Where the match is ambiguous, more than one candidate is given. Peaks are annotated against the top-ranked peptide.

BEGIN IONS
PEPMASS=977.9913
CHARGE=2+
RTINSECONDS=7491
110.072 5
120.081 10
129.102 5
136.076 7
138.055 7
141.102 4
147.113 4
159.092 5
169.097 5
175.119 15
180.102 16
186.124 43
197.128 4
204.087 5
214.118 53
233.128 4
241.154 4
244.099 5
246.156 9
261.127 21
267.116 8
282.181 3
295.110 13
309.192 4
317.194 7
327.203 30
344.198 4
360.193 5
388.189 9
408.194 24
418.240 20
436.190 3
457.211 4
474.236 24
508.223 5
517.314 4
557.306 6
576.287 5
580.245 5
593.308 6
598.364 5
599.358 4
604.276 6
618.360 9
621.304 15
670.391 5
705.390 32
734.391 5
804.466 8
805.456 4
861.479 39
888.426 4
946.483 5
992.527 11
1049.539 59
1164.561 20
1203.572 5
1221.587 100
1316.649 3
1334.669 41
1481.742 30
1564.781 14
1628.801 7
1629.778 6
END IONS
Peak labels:
ion	m/z
immonium F	120.081
y1	175.119
a2	186.124
b2	214.118
y2	246.156
int(IM[+15.9949])	261.127
int(M[+15.9949]F-CO)	267.116
int(M[+15.9949]F)	295.110
b3-H2O	309.192
y3	317.194
b3	327.203
int(VIM[+15.9949])	360.193
int(IM[+15.9949]F)	408.194
y4	418.240
b4-NH3	457.211
b4	474.236
y5	517.314
b5-CH4SO	557.306
a5	593.308
b5-NH3	604.276
y6	618.360
b5	621.304
b6-CH4SO	670.391
y7	705.390
b6	734.391
y8	804.466
y9	861.479
b8-H2O	888.426
y10	992.527
y11	1049.539
y12	1164.561
y13-H2O	1203.572
y13	1221.587
y14-H2O	1316.649
y14	1334.669
y15	1481.742
y16-CH4SO	1564.781
y16	1628.801
Suggested sequence: NVIM[+15.9949]FLGDGMGVSTVTAAR, 99%
Formula: C83H139N23O27S2
Matched intensity: 84%
Bond coverage: 17 of 18
Measured neutral mass: 1953.968 Da
Residues the ladder does not order: N1-V2

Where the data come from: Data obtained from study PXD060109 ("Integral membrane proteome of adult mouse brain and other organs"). The sample derives from Mus musculus. Recorded for this sample: genotype: wild type; material: kidney; extract: integral membrane fraction (carbonate-extracted); time: adult. Digested with trypsin.